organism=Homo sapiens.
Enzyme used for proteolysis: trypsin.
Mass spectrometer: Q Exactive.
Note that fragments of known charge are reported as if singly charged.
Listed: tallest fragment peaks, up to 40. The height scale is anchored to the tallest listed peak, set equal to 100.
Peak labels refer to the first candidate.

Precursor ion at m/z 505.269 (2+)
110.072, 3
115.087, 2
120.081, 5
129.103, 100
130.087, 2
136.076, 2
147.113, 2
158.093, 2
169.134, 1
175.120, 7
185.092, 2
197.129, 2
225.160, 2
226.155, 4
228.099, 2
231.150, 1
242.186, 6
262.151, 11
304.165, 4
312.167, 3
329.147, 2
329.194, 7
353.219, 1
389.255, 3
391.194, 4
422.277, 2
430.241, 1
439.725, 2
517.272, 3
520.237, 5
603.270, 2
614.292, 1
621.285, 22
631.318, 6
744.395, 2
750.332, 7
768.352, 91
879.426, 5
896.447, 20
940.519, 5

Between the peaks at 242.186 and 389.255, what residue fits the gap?
A gap of 147.069 fits phenylalanine (F), residue mass 147.068.

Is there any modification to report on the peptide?
No modifications to list.

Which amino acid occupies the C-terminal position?
Arginine (R).

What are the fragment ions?
120.081 -> Imm-F, 158.093 -> y1-NH3, 175.120 -> y1, 225.160 -> b2-NH3, 242.186 -> b2, 262.151 -> y2, 389.255 -> b3, 391.194 -> y3, 439.725 -> y7-H2O++, 520.237 -> y4, 603.270 -> y5-H2O, 621.285 -> y5, 768.352 -> y6, 879.426 -> y7-NH3, 896.447 -> y7

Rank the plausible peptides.
IKFTEESR
Match confidence: very strong, 99%

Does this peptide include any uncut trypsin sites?
1, located after K2.